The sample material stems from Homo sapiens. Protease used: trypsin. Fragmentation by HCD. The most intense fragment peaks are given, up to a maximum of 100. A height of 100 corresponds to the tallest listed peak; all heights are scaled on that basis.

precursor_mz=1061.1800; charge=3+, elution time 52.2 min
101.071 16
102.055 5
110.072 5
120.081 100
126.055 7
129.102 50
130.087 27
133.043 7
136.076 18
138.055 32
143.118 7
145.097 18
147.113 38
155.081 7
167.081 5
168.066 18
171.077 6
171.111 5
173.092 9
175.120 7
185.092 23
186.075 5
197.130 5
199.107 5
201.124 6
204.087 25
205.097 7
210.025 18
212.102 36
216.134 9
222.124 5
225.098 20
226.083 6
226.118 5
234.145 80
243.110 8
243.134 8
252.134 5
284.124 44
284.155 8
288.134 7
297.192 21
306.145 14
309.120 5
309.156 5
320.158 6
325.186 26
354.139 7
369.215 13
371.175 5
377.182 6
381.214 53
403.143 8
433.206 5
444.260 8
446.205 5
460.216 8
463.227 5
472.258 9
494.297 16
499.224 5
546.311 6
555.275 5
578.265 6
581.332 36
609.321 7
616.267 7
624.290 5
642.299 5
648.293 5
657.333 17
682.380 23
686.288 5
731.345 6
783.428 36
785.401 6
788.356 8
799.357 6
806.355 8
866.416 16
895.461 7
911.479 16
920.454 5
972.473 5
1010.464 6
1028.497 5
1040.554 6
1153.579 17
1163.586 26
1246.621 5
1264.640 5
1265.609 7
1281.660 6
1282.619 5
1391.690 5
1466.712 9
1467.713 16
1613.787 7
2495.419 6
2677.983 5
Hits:
- TAFGTSTTGFGTNPGGLFGQQNQQTTSLFSK as its M+1 isotope (85%)
Mods: none | Intensity explained: 58% | Cleavages seen: 15 of 30 | Protein: Nuclear pore complex protein Nup98-Nup96 (NUP98, P52948) | Location: 257-287 | Protein's organism: Homo sapiens | Measured neutral mass: 3180.518 Da (M+1 peak) | Order not fixed by the main ion series: T1-A2, T5-L17, G19-Q20, N22-Q23
Peaks accounted for: 147.113: y1 | 234.145: y2 | 381.214: y3 | 494.297: y4 | 581.332: y5 | 682.380: y6 | 783.428: y7 | 911.479: y8 | 1153.579: y10 | 1281.660: y11 | 1466.712: y13 | 1613.787: y14 | 173.092: b2 | 320.158: b3 | 377.182: b4 | 129.102: y1-H2O | 130.087: y1-NH3 | 216.134: y2-H2O | 1264.640: y11-NH3 | 1391.690: y12-H2O | 155.081: b2-H2O | 460.216: b5-H2O | 648.293: b7-H2O | 806.355: b9-H2O | 1010.464: b11-H2O | 145.097: a2 | 143.118: internal GL-CO | 171.111: internal GL | 201.124: internal SL | 205.097: internal FG | 212.102: internal NP | 243.110: internal QN | 288.134: internal FGT-H2O | 306.145: internal FGT | 325.186: internal PGGL | 472.258: internal PGGLF | 499.224: internal QQNQ | 101.071: imm Q | 120.081: imm F | 1467.713: y13 iso1